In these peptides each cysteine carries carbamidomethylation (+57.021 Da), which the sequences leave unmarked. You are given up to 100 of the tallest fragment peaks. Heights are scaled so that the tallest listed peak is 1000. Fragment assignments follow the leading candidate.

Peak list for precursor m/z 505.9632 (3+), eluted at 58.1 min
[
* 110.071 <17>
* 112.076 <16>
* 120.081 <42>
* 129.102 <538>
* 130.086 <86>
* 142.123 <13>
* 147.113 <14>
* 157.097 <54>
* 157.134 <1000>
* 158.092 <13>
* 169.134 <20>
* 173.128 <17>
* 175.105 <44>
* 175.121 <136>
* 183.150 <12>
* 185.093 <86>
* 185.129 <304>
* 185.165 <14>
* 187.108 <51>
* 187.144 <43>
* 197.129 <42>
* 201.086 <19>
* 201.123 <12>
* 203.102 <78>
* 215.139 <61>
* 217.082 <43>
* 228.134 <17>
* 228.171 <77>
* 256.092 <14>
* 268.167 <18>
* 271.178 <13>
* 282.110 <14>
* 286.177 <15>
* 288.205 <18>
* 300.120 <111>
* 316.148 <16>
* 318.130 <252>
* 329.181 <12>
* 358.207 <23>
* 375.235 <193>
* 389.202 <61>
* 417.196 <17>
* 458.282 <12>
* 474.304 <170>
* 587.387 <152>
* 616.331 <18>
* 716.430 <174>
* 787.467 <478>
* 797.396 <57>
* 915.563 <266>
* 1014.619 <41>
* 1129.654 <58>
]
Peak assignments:
175.121 → y1
288.205 → y2
375.235 → y3
474.304 → y4
587.387 → y5
716.430 → y6
787.467 → y7
915.563 → y8
458.282 → y8^2
1129.654 → y10
185.129 → b2
286.177 → b3
158.092 → y1-NH3
271.178 → y2-NH3
358.207 → y3-NH3
268.167 → b3-H2O
157.134 → a2
173.128 → int SI-CO
185.093 → int TT-H2O
187.108 → int VS
187.144 → int LT-CO
197.129 → int LT-H2O
201.086 → int AE
201.123 → int SI
203.102 → int TT
215.139 → int LT
217.082 → int TD
228.171 → int VK
300.120 → int TTD-H2O
316.148 → int TDV
318.130 → int TTD
329.181 → int KAE
417.196 → int TTDV
Assignment: ALTTDVKAELVSIR
Match confidence: 0.99
Could also be: none found
PTMs: none; Formula: C66H118N18O22; Calculated mass: 1514.8668 Da; Share of listed intensity explained: 78%; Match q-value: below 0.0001; Source protein: Probable cell division protein WhiA (whiA, A0AAJ5VDP6); Protein positions: 2-15; Measured neutral mass: 1514.868 Da

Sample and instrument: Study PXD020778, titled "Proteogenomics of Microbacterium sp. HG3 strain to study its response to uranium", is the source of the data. The biological source of the sample is Microbacterium sp. The study examines the proteome of Microbacterium sp. HG3 exposed to 10 µM uranyl nitrate compared with unexposed control cultures. Samples were taken 30 min, 4 h and 24 h after exposure, and spectra were searched against a protein database derived from the strain's complete genome. Sample conditions: strain: HG3. enzyme=trypsin. Which instrument? Q Exactive HF.